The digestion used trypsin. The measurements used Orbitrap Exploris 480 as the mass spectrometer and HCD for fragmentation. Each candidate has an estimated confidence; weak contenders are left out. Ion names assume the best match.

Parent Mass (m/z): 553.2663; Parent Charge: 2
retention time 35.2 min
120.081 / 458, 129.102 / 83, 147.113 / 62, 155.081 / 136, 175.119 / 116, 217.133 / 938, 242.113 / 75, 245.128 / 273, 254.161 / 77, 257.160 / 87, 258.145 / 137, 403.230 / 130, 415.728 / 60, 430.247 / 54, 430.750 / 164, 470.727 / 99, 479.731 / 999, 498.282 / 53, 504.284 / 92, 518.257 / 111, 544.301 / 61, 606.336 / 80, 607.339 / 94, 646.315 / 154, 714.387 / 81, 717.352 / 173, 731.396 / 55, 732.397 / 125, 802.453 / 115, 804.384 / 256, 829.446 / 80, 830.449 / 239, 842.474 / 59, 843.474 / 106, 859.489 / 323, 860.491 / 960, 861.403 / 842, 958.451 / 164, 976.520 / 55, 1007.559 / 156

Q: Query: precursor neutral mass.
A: It comes to 1104.518 Da, via (m/z − 1.00728) × 2.

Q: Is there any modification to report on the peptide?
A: No.

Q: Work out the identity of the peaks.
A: 120.081 = imm. F; 155.081 = internal PG; 175.119 = y1; 217.133 = a2; 242.113 = internal PGS; 245.128 = b2; 403.230 = y3; 470.727 = y9-H2O 2+; 479.731 = y9 2+; 518.257 = y4; 646.315 = y5; 717.352 = y6; 804.384 = y7; 861.403 = y8; 958.451 = y9

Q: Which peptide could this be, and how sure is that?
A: FPGSAQDVER, 0.99

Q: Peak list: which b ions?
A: b2.

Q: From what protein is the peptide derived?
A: Beta-conglycinin beta subunit 1 (CG-4, P25974, Glycine max), residues 393 to 402 (not unique: other genes encoding it, 5).

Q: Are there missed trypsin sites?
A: Zero missed sites.

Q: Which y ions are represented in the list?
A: y1, y3, y4, y5, y6, y7, y8 and y9.